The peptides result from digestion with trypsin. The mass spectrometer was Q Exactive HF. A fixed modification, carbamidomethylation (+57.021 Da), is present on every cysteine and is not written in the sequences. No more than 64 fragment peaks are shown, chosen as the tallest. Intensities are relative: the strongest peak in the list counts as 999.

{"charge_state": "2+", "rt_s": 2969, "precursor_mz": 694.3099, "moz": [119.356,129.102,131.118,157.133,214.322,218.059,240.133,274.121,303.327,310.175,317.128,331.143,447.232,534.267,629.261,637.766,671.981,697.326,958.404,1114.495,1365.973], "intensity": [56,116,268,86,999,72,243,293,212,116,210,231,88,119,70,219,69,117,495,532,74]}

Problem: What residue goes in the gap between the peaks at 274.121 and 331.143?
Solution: Subtraction gives 57.022, which matches the residue mass of glycine (G) (57.021).

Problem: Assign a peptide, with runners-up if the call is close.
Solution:
#1 ICGVCTYSHYK	99%

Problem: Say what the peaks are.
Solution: 129.10 y1-H2O; 218.06 internal CG; 274.12 b2; 310.18 y2; 317.13 internal CGV; 331.14 b3; 447.23 y3; 534.27 y4; 637.77 y10++; 697.33 y5; 958.40 y7; 1114.50 y9

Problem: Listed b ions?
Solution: b2 and b3.

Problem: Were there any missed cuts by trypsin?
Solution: Missed cleavages: none.

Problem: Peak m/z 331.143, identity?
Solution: Ion: b3. m/z: 331.143. Corresponds to the first 3 residues (ICG), charge 1+.

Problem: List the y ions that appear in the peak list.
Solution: y2, y3, y4, y5, y7, y9 and y10.